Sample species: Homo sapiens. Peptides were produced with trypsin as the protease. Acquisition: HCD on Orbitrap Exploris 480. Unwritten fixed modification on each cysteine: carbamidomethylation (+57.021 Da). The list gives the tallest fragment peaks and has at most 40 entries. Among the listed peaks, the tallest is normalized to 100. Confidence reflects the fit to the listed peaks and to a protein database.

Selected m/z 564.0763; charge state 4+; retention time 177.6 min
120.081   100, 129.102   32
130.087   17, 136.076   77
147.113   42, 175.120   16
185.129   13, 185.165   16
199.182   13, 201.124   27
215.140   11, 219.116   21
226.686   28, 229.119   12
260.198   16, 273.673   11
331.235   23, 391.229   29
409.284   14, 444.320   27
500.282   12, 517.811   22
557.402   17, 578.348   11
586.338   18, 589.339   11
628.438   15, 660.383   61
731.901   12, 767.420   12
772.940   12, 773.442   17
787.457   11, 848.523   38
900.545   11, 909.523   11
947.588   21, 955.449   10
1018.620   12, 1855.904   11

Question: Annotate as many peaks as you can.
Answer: y(1) +K (147.11), y(2) +L (260.20), y(3) +A (331.24), y(4) +L (444.32), y(5) +L (557.40), y(6) +A (628.44), y(8) +GY (848.52), y(9) +V (947.59), y(10) +A (1018.62), y(11)^2 +H (578.35), y(14)^2 +LFE (772.94), b(13)^2 (731.90), y(1)-H2O (129.10), y(1)-NH3 (130.09), b(4)-CH4SO (409.28), a(2) (219.12), int AL (185.13), imm(F) (120.08), imm(Y) (136.08), y(14)^2 isotope (773.44)

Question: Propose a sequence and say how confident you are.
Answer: M[Oxidation]VLLHVLFEHAVGYALLALK [almost certain]

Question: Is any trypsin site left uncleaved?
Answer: No.